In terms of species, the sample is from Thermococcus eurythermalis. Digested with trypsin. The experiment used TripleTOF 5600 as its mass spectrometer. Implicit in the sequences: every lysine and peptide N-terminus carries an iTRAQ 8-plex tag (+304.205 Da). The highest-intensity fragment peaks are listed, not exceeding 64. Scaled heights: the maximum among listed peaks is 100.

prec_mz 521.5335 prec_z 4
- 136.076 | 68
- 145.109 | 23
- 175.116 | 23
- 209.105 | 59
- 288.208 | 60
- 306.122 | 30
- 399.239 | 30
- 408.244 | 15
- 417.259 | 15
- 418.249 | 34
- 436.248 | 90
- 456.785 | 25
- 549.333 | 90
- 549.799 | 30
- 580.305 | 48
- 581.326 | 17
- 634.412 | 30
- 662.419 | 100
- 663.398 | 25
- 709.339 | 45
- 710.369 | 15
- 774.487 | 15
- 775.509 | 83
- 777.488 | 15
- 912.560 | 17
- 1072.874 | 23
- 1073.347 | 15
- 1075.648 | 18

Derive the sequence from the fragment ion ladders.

Precursor m/z 521.5335 at 4+ works out to 2082.105 Da neutral mass.

Reading from the C-terminal end, the y series starts at water plus a proton (19.018):
y1 175.116: +156.098 = R
y2 288.208: +113.092 = L/I
y3 417.259: +129.051 = E
y4 580.305: +163.046 = Y
y5 709.339: +129.034 = E
From the last y ion up to MH+: 1373.77 = residues left unassigned

b series read N-terminus first; origin at a proton (1.007):
b1 436.248: +435.241 = M with the terminal +304.21
b2 549.333: +113.085 = L/I
b3 662.419: +113.086 = L/I
b4 775.509: +113.090 = L/I
b5 912.560: +137.051 = H

Across the two ladders, b 912.560 to the complement of y 709.339: 462.22 = residues left unassigned

Putting the steps together: MLLLH[462.22]EYELR. This is not a full sequence. L is written for L/I.

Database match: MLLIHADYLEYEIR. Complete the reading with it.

Gap 462.22 -> ADYL (462.211)
Total: 2082.113 Da calculated, 2082.105 Da from the precursor.

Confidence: almost certain, 99%
What each peak is: 662.419 b3 | 436.248 b1 | 549.333 b2 | 775.509 b4 | 136.076 imm(Y) | 288.208 y2 | 209.105 internal HA | 580.305 y4 | 709.339 y5 | 399.239 y3-H2O | 549.799 b7²⁺ | 634.412 a3 | 456.785 b5²⁺ | 175.116 y1 | 912.560 b5 | 408.244 a1 | 417.259 y3